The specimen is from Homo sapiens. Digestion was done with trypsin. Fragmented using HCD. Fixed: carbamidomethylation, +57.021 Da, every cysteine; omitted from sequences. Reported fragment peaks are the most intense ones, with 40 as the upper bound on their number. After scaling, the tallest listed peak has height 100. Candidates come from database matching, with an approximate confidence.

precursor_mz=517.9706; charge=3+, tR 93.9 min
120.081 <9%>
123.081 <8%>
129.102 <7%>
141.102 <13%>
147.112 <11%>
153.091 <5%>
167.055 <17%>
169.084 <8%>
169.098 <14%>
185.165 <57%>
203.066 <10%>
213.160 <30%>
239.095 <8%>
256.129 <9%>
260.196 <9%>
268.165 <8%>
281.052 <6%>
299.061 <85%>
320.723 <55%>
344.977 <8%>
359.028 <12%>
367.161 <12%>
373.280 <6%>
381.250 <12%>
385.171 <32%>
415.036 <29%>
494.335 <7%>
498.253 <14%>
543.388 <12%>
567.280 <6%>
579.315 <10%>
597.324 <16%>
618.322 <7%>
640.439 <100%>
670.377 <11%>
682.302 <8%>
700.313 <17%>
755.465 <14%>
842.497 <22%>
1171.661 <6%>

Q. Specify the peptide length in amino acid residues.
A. Residues: 15.

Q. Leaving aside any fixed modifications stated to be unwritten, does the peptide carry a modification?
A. No, nothing to report.

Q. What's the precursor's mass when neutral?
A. It comes to 1550.890 Da, via (m/z − 1.00728) × 3.

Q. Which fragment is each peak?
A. 129.102 (y1-H2O) | 141.102 (int. PA-CO) | 147.112 (y1) | 169.098 (int. PA) | 185.165 (a2) | 203.066 (int. SD) | 213.160 (b2) | 256.129 (int. PAS) | 260.196 (y2) | 268.165 (int. PGL) | 320.723 (y6^2+) | 373.280 (y3) | 381.250 (b4) | 385.171 (int. PASE) | 494.335 (int. PGLLL) | 498.253 (int. PASEL) | 543.388 (y5) | 579.315 (b6-H2O) | 597.324 (b6) | 640.439 (y6) | 670.377 (y13^2+) | 755.465 (y7) | 842.497 (y8) | 1171.661 (y11)

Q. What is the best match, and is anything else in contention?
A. VLPASELSDPGLLLK [high, 99%]

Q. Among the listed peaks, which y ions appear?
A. y1, y2, y3, y5, y6, y7, y8, y11 and y13.

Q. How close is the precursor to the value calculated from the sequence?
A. Calculated m/z 517.9713 implies an error of -1.3 ppm.